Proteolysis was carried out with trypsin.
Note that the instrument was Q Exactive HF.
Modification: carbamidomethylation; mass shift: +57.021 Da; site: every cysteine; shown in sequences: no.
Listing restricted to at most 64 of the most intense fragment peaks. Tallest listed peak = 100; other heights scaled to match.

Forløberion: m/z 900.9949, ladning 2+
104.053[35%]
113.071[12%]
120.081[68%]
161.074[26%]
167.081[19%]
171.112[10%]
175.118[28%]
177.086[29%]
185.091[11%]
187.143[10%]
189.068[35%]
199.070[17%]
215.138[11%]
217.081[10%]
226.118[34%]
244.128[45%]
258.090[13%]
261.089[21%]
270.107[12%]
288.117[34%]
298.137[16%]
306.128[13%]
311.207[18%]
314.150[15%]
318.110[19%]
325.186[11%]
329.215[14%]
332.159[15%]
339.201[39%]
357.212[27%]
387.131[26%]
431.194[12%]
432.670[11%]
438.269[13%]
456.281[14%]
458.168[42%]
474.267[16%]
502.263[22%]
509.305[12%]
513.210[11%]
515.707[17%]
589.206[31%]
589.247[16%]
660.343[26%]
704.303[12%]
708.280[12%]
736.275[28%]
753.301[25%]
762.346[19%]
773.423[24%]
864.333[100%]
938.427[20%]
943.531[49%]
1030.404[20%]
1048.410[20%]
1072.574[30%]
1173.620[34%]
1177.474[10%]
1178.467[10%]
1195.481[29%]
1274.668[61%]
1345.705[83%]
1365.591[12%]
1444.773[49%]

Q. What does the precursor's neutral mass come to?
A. With 1.00728 as the proton mass, (m/z − 1.00728) × 2 = 1799.975 Da.

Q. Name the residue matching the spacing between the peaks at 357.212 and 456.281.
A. A gap of 99.069 fits valine (V), residue mass 99.068.

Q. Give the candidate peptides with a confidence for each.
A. AATIVATTEGILWALDR [99%]

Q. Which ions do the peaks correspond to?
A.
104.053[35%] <unassigned>
113.071[12%] <unassigned>
120.081[68%] <unassigned>
161.074[26%] <unassigned>
167.081[19%] <unassigned>
171.112[10%] <unassigned>
175.118[28%] <y1>
177.086[29%] <unassigned>
185.091[11%] <unassigned>
187.143[10%] <unassigned>
189.068[35%] <unassigned>
199.070[17%] <unassigned>
215.138[11%] <unassigned>
217.081[10%] <unassigned>
226.118[34%] <b3-H2O>
244.128[45%] <b3>
258.090[13%] <unassigned>
261.089[21%] <unassigned>
270.107[12%] <int(TEG-H2O)>
288.117[34%] <int(TEG)>
298.137[16%] <unassigned>
306.128[13%] <unassigned>
311.207[18%] <unassigned>
314.150[15%] <unassigned>
318.110[19%] <unassigned>
325.186[11%] <unassigned>
329.215[14%] <a4>
332.159[15%] <unassigned>
339.201[39%] <b4-H2O>
357.212[27%] <b4>
387.131[26%] <unassigned>
431.194[12%] <unassigned>
432.670[11%] <unassigned>
438.269[13%] <b5-H2O>
456.281[14%] <b5>
458.168[42%] <unassigned>
474.267[16%] <y4>
502.263[22%] <unassigned>
509.305[12%] <b6-H2O>
513.210[11%] <unassigned>
515.707[17%] <unassigned>
589.206[31%] <unassigned>
589.247[16%] <unassigned>
660.343[26%] <y5>
704.303[12%] <unassigned>
708.280[12%] <unassigned>
736.275[28%] <unassigned>
753.301[25%] <unassigned>
762.346[19%] <unassigned>
773.423[24%] <y6>
864.333[100%] <unassigned>
938.427[20%] <unassigned>
943.531[49%] <y8>
1030.404[20%] <unassigned>
1048.410[20%] <unassigned>
1072.574[30%] <y9>
1173.620[34%] <y10>
1177.474[10%] <unassigned>
1178.467[10%] <unassigned>
1195.481[29%] <unassigned>
1274.668[61%] <y11>
1345.705[83%] <y12>
1365.591[12%] <unassigned>
1444.773[49%] <y13>

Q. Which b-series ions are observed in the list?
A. b3, b4 and b5.

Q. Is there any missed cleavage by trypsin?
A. Count: 0.